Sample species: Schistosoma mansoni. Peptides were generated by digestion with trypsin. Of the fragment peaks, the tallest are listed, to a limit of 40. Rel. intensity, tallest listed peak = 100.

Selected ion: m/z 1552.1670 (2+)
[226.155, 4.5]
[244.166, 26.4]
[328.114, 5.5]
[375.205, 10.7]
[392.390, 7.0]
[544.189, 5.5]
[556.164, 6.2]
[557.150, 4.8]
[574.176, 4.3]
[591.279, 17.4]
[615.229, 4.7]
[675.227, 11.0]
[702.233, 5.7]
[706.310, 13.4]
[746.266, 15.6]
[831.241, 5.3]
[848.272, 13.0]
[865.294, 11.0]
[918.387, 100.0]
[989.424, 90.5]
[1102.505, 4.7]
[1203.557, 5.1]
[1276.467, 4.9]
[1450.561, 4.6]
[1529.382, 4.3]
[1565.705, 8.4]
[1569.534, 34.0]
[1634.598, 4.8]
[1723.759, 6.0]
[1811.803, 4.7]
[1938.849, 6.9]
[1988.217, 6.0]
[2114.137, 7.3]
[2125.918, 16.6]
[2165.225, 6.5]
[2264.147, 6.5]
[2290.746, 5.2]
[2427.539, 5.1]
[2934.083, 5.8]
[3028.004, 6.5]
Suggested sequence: NNDDDQYIWESSAGGTFTIAPDDSEMPK
Assignment confidence: secure, 99%
Modified residues: none; Formula: C132H191N33O52S; Mass error: +5.1 ppm; Share of listed intensity explained: 72%; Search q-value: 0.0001; Source protein: Putative heat shock protein (A0A3Q0KHG3); Species: Schistosoma mansoni; Observed mass: 3102.319 Da; Stretches of unproven order: N1-D5, W9-A13, G14-F17, P21-D22, S24-E25, P27-K28
Peak assignments:
244.166	y2
375.205	y3
591.279	y5
706.310	y6
918.387	y8
989.424	y9
1102.505	y10
1203.557	y11
1565.705	y15
2125.918	y20
574.176	b5
702.233	b6
865.294	b7
226.155	y2-H2O
556.164	b5-H2O
557.150	b5-NH3
848.272	b7-NH3
1276.467	b10-NH3
328.114	int PDD
544.189	int PDDSE
675.227	int PDDSEM